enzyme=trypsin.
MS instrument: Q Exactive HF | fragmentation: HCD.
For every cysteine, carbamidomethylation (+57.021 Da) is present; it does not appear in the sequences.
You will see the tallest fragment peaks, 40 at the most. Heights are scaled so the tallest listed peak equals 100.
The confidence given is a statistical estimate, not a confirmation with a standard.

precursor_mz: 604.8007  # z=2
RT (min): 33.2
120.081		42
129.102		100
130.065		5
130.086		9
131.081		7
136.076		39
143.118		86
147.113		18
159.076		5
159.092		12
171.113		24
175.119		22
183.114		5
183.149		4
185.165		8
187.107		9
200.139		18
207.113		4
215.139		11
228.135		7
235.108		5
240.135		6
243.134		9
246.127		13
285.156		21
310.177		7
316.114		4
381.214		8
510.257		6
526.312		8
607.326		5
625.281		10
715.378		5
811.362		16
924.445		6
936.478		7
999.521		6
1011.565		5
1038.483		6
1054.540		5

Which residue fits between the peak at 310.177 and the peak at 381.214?
Gap: 71.037 | Match: alanine (A) | Residue mass: 71.037

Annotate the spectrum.
147.11 y1+ +K, 310.18 y2+ +Y, 381.21 y3+ +A, 510.26 y4+ +E, 625.28 y5+ +D, 811.36 y6+ +W, 924.45 y7+ +L, 1038.48 y8+ +N, 171.11 b2+ +GI, 285.16 b3+ +N, 129.10 y1-H2O+, 130.09 y1-NH3+, 143.12 a2+, 200.14 IN-CO internal, 207.11 AY-CO internal, 228.14 IN internal, 235.11 AY internal, 316.11 DEA internal, 136.08 Y immonium, 159.09 W immonium

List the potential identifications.
GINLWDEAYK
Certainty: 0.99